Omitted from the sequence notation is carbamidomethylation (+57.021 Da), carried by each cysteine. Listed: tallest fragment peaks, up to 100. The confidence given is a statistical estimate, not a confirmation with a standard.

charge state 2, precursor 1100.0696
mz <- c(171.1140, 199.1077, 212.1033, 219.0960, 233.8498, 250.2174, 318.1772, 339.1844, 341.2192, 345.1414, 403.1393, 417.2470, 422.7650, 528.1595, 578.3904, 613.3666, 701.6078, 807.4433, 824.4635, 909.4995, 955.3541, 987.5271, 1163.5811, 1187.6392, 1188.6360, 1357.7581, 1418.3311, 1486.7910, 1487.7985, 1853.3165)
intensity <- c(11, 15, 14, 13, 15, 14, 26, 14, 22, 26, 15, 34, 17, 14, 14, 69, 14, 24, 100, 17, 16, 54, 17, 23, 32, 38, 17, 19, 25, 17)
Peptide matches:
1. TQDPTGIEGLSLYPNPVVNGK (confidence 90%)
Cleavages seen: 9 of 20 | Protein: Secretion system C-terminal sorting domain-containing protein (Fjoh_0547, A5FMH8) | Organism: Flavobacterium johnsoniae | Order not shown by the fragments: T1-D3, P4-I7, G9-L10, S11-L12, P14-N15, P16-V17, N19-K21
Explained peaks: internal GI (171.1140), internal PT (199.1077), b2-H2O (212.1033), y3 (318.1772), b3 (345.1414), y4 (417.2470), y6 (613.3666), y8-NH3 (807.4433), y8 (824.4635), y9 (987.5271), y11 (1187.6392), y11 iso1 (1188.6360), y13 (1357.7581), y14 (1486.7910), y14 iso1 (1487.7985)

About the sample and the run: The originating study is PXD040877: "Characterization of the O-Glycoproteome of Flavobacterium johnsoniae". The sample was taken from Flavobacterium johnsoniae UW101. Recorded for this sample: strain: UW101; extract: SDS-PAGE gel bands, trypsin digest. Cleavage enzyme: trypsin. MS instrument: Orbitrap Fusion Lumos.